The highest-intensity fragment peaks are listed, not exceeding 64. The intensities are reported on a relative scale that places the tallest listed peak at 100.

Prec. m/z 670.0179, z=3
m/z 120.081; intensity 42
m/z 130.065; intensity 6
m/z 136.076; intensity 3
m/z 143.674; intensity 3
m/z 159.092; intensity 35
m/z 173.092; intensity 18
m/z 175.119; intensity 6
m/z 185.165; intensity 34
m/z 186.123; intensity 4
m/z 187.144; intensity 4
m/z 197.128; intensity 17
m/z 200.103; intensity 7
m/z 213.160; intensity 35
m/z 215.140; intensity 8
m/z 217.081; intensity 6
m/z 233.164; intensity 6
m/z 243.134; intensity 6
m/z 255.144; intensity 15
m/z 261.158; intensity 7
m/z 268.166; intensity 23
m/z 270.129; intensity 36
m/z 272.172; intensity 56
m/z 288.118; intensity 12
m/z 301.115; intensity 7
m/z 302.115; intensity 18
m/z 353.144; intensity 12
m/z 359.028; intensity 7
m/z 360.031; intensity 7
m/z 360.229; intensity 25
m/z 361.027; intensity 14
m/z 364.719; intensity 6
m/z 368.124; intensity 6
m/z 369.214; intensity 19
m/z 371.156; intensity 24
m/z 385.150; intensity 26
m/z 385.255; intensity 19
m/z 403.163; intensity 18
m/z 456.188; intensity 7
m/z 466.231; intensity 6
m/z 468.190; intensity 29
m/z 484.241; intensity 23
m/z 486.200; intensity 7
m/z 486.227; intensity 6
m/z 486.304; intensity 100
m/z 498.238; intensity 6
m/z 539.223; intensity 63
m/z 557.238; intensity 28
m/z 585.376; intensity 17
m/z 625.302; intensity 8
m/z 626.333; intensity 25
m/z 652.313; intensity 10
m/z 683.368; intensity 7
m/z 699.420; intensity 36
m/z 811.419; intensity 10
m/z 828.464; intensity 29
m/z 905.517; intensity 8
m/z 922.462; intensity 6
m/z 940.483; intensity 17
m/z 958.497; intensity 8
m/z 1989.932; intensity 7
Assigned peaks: 175.119 is y1 +R, 272.172 is y2 +P, 385.255 is y3 +I, 486.304 is y4 +T, 585.376 is y5 +V, 699.420 is y6 +N, 828.464 is y7 +E, 213.160 is b2 +LV, 360.229 is b3 +F, 255.144 is y2-NH3, 940.483 is y8-NH3, 185.165 is a2, 187.144 is int. TI-CO, 197.128 is int. TI-H2O, 215.140 is int. TI, 120.081 is imm. F
Sequence: LVFLASASDFEENVTIPR
Certainty: 0.99
Also possible: none
Modifications: none
Elemental formula: C91H142N22O29
Calculated mass: 2007.0313 Da
Share of listed intensity explained: 43%
Bond coverage: 9 of 17
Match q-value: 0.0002
Protein: Translation initiation factor eIF2B subunit gamma (LOC113502516, A0A7E5WIE9)
Organism: Trichoplusia ni
Order not shown by the fragments: L1-V2, L4-E11

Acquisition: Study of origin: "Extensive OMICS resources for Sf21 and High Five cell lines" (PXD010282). The study covers Spodoptera frugiperda and Trichoplusia ni. Enzyme: trypsin. Processing: isotope clusters collapsed and converted to charge 1; other peaks left as measured.